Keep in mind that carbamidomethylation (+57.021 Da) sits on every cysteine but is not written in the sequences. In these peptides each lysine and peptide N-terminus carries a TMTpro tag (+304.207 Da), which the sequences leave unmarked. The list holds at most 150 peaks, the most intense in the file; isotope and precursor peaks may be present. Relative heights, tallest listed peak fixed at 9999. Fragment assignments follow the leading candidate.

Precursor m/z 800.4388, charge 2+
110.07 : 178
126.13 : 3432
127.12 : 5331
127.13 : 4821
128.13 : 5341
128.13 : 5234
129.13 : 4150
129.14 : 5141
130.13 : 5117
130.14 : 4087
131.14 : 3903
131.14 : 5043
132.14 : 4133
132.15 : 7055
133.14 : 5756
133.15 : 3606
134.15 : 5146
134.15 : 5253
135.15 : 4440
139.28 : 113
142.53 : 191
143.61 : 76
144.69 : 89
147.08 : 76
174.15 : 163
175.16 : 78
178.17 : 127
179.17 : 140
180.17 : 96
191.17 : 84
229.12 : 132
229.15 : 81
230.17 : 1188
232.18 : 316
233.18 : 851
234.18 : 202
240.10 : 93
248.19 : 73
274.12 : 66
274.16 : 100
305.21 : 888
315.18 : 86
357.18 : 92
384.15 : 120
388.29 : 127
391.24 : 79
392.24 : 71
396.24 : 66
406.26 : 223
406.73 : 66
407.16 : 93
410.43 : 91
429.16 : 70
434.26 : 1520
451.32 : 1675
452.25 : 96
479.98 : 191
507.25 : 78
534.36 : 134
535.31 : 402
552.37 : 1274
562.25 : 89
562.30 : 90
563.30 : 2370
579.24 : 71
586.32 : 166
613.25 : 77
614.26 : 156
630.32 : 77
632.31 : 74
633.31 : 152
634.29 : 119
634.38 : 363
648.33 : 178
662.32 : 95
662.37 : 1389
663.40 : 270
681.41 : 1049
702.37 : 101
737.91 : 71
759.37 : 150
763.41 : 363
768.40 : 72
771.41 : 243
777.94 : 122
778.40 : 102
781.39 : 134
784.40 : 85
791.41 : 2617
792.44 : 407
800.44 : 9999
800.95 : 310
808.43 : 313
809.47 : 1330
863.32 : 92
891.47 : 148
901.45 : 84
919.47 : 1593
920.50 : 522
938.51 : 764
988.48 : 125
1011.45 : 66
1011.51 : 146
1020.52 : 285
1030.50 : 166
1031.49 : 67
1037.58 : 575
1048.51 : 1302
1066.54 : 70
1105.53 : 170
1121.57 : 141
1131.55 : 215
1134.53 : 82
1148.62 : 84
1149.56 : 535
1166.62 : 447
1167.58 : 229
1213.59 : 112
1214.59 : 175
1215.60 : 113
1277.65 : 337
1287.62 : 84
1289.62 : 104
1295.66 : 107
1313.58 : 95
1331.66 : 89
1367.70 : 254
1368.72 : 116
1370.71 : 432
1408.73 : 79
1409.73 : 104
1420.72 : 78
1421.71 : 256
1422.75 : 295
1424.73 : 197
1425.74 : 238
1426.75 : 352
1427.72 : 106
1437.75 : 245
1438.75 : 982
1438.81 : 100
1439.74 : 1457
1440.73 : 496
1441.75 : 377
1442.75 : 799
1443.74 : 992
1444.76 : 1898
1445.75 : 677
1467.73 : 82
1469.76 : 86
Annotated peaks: 126.13 reporter ion | 127.12 reporter ion | 127.13 reporter ion | 128.13 reporter ion | 128.13 reporter ion | 129.13 reporter ion | 129.14 reporter ion | 130.13 reporter ion | 130.14 reporter ion | 131.14 reporter ion | 131.14 reporter ion | 132.14 reporter ion | 132.15 reporter ion | 133.14 reporter ion | 133.15 reporter ion | 134.15 reporter ion | 134.15 reporter ion | 135.15 reporter ion | 229.12 internal-EV | 305.21 tag ion | 357.18 internal-VEQ | 406.26 a1 | 434.26 b1 | 451.32 y1 | 534.36 y2-18 | 535.31 a2 | 552.37 y2 | 563.30 b2 | 634.38 a3 | 662.37 b3 | 663.40 y3-18 | 681.41 y3 | 763.41 a4 | 791.41 b4 | 792.44 y4-17 | 800.44 p^2 | 800.95 p^2 13C | 809.47 y4 | 891.47 a5 | 901.45 b5-18 | 919.47 b5 | 920.50 y5-18 | 938.51 y5 | 1020.52 a6 | 1030.50 b6-18 | 1031.49 b6-18 13C | 1037.58 y6 | 1048.51 b6 | 1121.57 a7 | 1131.55 b7-18 | 1148.62 y7-18 | 1149.56 b7 | 1166.62 y7
Suggested sequence: EEVEQETK
Assignment confidence: 0.99
PTMs: only the fixed ones | Elemental formula: C56[13C]14H116N12[15N]4O25 | Error: -1.1 ppm | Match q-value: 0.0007 | Stretches of unproven order: none

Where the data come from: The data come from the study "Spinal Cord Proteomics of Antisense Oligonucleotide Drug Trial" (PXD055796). The sample was obtained from Homo sapiens. Sample details: run type: fraction series; material: spinal cord tissue; extract: high-pH reversed-phase peptide fraction; fraction: 23. Digestion protease: trypsin. The mass spectrometer used was Orbitrap Astral, with HCD as the fragmentation method.